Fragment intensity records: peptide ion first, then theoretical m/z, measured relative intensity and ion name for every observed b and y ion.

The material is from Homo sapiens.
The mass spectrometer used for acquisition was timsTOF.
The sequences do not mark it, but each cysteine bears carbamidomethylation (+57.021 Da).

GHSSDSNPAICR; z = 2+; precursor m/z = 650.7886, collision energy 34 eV
282.120 <39> = b3;
335.150 <65> = y2;
369.152 <100> = b4;
448.234 <62> = y3;
484.179 <43> = b5;
616.324 <84> = y5;
685.254 <17> = b7;
817.398 <86> = y7;
853.344 <37> = b9;
932.425 <31> = y8;
1019.457 <75> = y9;
1106.490 <43> = y10;
1126.458 <54> = b11

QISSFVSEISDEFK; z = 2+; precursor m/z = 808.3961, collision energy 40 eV
294.181 <67> = y2;
423.224 <100> = y3;
738.367 <39> = y6;
867.409 <91> = y7;
954.441 <55> = y8;
1053.510 <52> = y9;
1078.542 <57> = b10;
1200.578 <48> = y10;
1374.642 <19> = y12

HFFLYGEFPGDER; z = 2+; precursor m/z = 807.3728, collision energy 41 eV
285.135 <100> = b2;
304.162 <33> = y2;
432.203 <39> = b3;
476.210 <37> = y4;
545.287 <45> = b4;
573.263 <33> = y5;
708.350 <43> = b5;
720.331 <43> = y6;
765.372 <39> = b6;
849.374 <6> = y7;
906.395 <43> = y8;
1041.483 <26> = b8;
1069.458 <20> = y9;
1138.536 <18> = b9;
1182.543 <29> = y10;
1310.584 <13> = b11;
1329.611 <42> = y11

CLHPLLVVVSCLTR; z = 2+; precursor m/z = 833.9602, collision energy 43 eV
411.181 <64> = b3;
621.318 <61> = b5;
636.313 <48> = y5;
734.402 <17> = b6;
735.382 <54> = y6;
833.470 <28> = b7;
834.450 <100> = y7;
932.539 <41> = b8;
933.519 <60> = y8;
1256.740 <34> = y11

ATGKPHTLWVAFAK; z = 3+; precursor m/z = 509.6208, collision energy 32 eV
218.150 <75> = y2;
347.188 <85> = b7++;
358.208 <50> = b4;
365.218 <63> = y3;
436.255 <57> = y4;
535.324 <72> = y5;
536.801 <88> = y9++;
649.374 <39> = y11++;
677.885 <100> = y12++;
693.368 <37> = b7;
721.403 <48> = y6;
728.409 <46> = y13++;
806.452 <18> = b8;
935.535 <37> = y8;
992.531 <34> = b9;
1072.594 <36> = y9;
1162.637 <10> = b11;
1169.647 <48> = y10

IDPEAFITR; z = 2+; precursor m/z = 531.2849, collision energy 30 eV
389.251 <31> = y3;
526.251 <13> = b5;
536.319 <37> = y4;
607.356 <73> = y5;
736.399 <100> = y6;
833.452 <57> = y7;
948.479 <14> = y8

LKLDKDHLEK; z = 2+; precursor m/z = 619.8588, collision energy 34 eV
276.155 <50> = y2;
355.270 <100> = b3;
526.298 <30> = y4;
598.392 <38> = b5;
641.325 <21> = y5;
713.419 <45> = b6;
769.420 <39> = y6;
884.447 <38> = y7;
963.562 <49> = b8;
997.531 <40> = y8;
1125.626 <42> = y9

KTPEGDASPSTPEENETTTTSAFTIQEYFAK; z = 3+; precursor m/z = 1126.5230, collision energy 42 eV
365.218 <19> = y3;
500.261 <57> = y8++;
528.282 <50> = y4;
657.324 <52> = y5;
699.331 <61> = b7;
703.354 <43> = y12++;
785.383 <37> = y6;
786.363 <75> = b8;
835.363 <36> = b16++;
885.887 <38> = b17++;
898.467 <35> = y7;
936.411 <66> = b18++;
970.448 <17> = b10;
976.468 <34> = y17++;
986.935 <52> = b19++;
999.515 <28> = y8;
1037.458 <75> = b20++;
1040.989 <32> = y18++;
1071.495 <71> = b11;
1080.974 <100> = b21++;
1146.583 <41> = y9;
1190.027 <47> = b23++;
1204.561 <51> = y21++;
1217.620 <34> = y10;
1240.551 <33> = b24++;
1296.603 <67> = y23++;
1304.652 <19> = y11;
1340.119 <32> = y24++;
1405.700 <6> = y12

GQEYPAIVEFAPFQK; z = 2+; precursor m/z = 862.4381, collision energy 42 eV
186.087 <96> = b2;
315.130 <75> = b3;
422.240 <8> = y3;
478.193 <100> = b4;
519.293 <83> = y4;
575.246 <87> = b5;
590.330 <66> = y5;
737.398 <44> = y6;
759.367 <38> = b7;
858.436 <20> = b8;
866.441 <73> = y7;
965.509 <34> = y8;
1078.593 <19> = y9;
1149.630 <50> = y10;
1205.584 <40> = b11;
1246.683 <52> = y11

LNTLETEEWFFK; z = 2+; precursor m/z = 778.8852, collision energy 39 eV
228.134 <46> = b2;
329.182 <100> = b3;
441.250 <51> = y3;
571.309 <21> = b5;
627.329 <21> = y4;
756.372 <43> = y5;
885.414 <18> = y6;
986.462 <23> = y7;
1115.504 <49> = y8;
1116.521 <43> = b9;
1228.589 <21> = y9;
1329.636 <13> = y10

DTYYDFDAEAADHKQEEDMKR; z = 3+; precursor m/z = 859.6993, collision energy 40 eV
380.145 <90> = b3;
434.254 <42> = y3;
543.209 <17> = b4;
658.235 <58> = b5;
693.825 <52> = y11++;
729.344 <68> = y12++;
807.367 <45> = y6;
829.384 <100> = y14++;
886.897 <56> = y15++;
935.425 <44> = y7;
960.431 <42> = y16++;
1017.945 <60> = y17++;
1063.520 <45> = y8;
1099.476 <94> = y18++;
1181.008 <52> = y19++;
1200.579 <55> = y9